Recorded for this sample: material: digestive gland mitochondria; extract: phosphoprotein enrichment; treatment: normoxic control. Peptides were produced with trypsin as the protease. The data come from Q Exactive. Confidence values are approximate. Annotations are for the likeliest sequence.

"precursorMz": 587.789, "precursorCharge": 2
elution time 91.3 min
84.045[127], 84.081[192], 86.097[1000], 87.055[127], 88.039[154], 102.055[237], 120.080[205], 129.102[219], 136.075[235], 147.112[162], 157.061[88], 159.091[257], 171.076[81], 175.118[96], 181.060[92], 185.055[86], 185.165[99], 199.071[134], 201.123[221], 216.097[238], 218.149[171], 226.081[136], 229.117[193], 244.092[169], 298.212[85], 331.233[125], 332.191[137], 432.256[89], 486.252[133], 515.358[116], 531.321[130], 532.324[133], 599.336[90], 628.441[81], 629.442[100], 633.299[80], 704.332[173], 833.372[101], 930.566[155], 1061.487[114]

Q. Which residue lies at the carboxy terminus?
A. That is lysine (K).

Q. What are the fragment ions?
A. [(147.112, "y(1)"), (332.191, "y(3)"), (633.299, "y(5)"), (704.332, "y(6)"), (833.372, "y(7)"), (1061.487, "y(9)"), (229.117, "b(2)"), (129.102, "y(1)-H2O"), (201.123, "a(2)"), (84.045, "immonium E-H2O"), (84.081, "immonium K-NH3"), (86.097, "immonium L/I"), (88.039, "immonium D"), (102.055, "immonium E"), (159.091, "immonium W")]

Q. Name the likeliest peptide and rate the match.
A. {"IDLEAWDGQK": "firm, 99%"}

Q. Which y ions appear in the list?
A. y1, y3, y5, y6, y7 and y9.

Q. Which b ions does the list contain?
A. b2.